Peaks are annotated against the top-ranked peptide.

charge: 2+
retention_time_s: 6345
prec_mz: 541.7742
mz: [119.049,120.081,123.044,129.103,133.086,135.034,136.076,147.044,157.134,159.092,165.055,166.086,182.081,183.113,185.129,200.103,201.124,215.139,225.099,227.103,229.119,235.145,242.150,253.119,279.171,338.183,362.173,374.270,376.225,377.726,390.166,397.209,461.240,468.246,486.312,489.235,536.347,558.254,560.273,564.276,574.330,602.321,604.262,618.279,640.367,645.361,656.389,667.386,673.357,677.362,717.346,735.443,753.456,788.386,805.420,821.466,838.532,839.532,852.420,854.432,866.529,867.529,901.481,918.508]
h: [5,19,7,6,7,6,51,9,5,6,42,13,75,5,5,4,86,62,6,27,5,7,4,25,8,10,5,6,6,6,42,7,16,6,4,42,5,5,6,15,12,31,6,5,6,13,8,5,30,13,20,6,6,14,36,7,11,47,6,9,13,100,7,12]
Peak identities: 136.076 is Y immonium; 182.081 is y_1; 201.124 is a_2; 229.119 is b_2; 253.119 is y_2; 376.225 is YVL internal; 390.166 is PEY internal; 489.235 is PEYV internal; 602.321 is PEYVL internal; 618.279 is b_5; 673.357 is PEYVLA internal; 717.346 is b_6; 854.432 is y_7; 901.481 is b_8
Interpretation: DIPEYVLAY (confidence 99%)
Modifications: none; Precursor mass error: +0.6 ppm; Cleavages seen: 5 of 8; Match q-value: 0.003; Source protein: Cleavage stimulation factor subunit 3 (CSTF3, Q12996); Residues: 442-450; Species: Homo sapiens

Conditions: The sample was sourced from Homo sapiens. Experimental condition: material: primary tumor tissue (colon); clinical group: colorectal adenocarcinoma; extract: HLA class I peptides (W6/32 immunoprecipitation). Prep note: protease digestion skipped. The data come from Orbitrap Ascend.